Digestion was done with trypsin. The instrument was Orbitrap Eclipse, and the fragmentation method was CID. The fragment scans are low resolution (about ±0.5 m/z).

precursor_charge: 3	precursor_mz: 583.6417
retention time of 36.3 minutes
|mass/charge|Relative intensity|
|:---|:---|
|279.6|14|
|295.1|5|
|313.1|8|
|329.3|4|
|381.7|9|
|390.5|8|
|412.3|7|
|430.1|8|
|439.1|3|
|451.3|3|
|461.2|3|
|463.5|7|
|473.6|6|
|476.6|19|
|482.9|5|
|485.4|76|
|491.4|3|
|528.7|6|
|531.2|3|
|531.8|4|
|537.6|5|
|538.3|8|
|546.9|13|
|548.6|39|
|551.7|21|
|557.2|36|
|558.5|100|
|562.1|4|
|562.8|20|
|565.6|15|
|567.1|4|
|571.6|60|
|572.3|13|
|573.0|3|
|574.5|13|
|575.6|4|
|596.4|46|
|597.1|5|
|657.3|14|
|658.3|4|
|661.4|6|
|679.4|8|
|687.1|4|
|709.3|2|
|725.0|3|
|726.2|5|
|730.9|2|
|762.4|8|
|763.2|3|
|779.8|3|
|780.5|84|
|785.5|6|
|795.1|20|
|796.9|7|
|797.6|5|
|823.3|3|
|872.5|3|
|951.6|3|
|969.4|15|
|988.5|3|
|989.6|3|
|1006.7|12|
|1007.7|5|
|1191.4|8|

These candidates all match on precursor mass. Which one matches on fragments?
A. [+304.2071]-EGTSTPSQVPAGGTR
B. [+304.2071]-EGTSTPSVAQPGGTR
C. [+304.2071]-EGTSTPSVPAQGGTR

[+304.2071]-EGTSTPSQVPAGGTR, listed as A. Matched ions (b and y): 14 for A, 9 for B and 10 for C.

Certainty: near certain
Peak assignments:
461.2 → y5+
558.5 → y6+
279.6 → y6++
657.3 → y7+
329.3 → y7++
785.5 → y8+
872.5 → y9+
969.4 → y10+
485.4 → y10++
491.4 → b2+
679.4 → b4+
780.5 → b5+
482.9 → b7++
546.9 → b8++
596.4 → b9++
574.5 → b3-H2O+
661.4 → b4-H2O+
762.4 → b5-H2O+
476.6 → y10-H2O++ or y10-NH3++
575.6 → b3-H2O+ isotope
763.2 → b5-H2O+ isotope